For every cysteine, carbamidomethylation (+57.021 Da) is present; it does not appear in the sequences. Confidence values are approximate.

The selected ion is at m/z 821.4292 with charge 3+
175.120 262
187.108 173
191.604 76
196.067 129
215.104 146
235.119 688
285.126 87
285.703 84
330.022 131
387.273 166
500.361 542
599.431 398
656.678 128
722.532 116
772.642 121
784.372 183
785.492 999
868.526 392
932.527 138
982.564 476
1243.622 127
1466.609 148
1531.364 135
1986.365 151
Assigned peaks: y1 +R at 175.120 | y3 +LV at 387.273 | y4 +L at 500.361 | y5 +V at 599.431 | y7 +GE at 785.492 | y8 +M(ox) at 932.527 | y8-CH4SO at 868.526 | internal SV at 187.108 | internal VD at 215.104 | internal PH at 235.119
Ranking:
1. QTIPHYYLSVDVNM(ox)GEVLLVR (0.90)
Mods: oxidation on M14
Formula: C111H176N28O33S
Monoisotopic mass: 2461.2675 Da
Cleavages seen: 6 of 20
Protein: Dihydrolipoyllysine-residue acetyltransferase component of pyruvate dehydrogenase complex, mitochondrial (Dlat, Q8BMF4)
Position in protein: 436-456
Species: Mus musculus
Measured neutral mass: 2461.266 Da
Stretches of unproven order: Q1-N13, G15-E16, L19-V20

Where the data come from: This sample is of Mus musculus origin. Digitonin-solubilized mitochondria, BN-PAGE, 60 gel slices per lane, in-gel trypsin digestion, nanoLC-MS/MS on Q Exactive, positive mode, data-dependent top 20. Recorded for this sample: material: heart mitochondria; extract: digitonin, BN-PAGE gel slices. Proteolysis was carried out with trypsin. Spectra were acquired on Q Exactive. Fragment peaks have been charge-reduced to 1+ wherever their charge could be determined.